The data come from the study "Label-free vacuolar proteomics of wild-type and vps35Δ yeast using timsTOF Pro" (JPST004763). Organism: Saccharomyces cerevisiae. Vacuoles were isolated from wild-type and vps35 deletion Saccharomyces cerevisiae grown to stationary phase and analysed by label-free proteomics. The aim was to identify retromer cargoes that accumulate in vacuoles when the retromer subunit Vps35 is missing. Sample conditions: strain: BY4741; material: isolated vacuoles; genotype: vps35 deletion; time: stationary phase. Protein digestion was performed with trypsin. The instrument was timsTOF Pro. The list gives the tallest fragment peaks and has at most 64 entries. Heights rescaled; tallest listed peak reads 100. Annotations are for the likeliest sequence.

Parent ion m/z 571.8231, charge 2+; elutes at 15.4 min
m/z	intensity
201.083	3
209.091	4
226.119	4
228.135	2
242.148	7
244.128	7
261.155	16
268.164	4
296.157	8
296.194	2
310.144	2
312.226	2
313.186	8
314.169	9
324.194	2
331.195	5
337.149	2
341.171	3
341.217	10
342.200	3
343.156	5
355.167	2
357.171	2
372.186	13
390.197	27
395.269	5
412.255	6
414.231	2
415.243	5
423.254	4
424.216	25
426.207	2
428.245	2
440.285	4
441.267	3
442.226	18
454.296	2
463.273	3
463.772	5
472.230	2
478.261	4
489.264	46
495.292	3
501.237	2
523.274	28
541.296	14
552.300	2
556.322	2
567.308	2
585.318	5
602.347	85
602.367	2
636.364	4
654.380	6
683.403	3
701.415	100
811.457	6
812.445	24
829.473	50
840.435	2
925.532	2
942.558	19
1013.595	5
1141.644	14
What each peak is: 261.155 y2 +NK; 390.197 y3 +E; 489.264 y4 +V; 602.347 y5 +L; 701.415 y6 +V; 829.473 y7 +Q; 415.243 y7^2; 942.558 y8 +L; 1013.595 y9 +A; 201.083 b2 +EA; 314.169 b3 +L; 442.226 b4 +Q; 541.296 b5 +V; 654.380 b6 +L; 244.128 y2-NH3; 372.186 y3-H2O; 585.318 y5-NH3; 683.403 y6-H2O; 811.457 y7-H2O; 812.445 y7-NH3; 925.532 y8-NH3; 463.273 y8-NH3^2; 296.157 b3-H2O; 424.216 b4-H2O; 636.364 b6-H2O; 414.231 a4; 228.135 int. QV; 242.148 int. LQ; 312.226 int. VLV; 313.186 int. ALQ; 341.217 int. LQV; 342.200 int. LVE; 412.255 int. ALQV; 440.285 int. QVLV; 441.267 int. VLVE
Rank 1: EALQVLVENK
Reliability: confident
Lower-ranked matches: none in contention
PTMs: none
Intensity explained: 82%
Backbone bonds with an ion: 8 of 9
Taxon: Saccharomyces cerevisiae
Precursor neutral mass: 1141.632 Da
Residues whose order the peaks leave open: N9-K10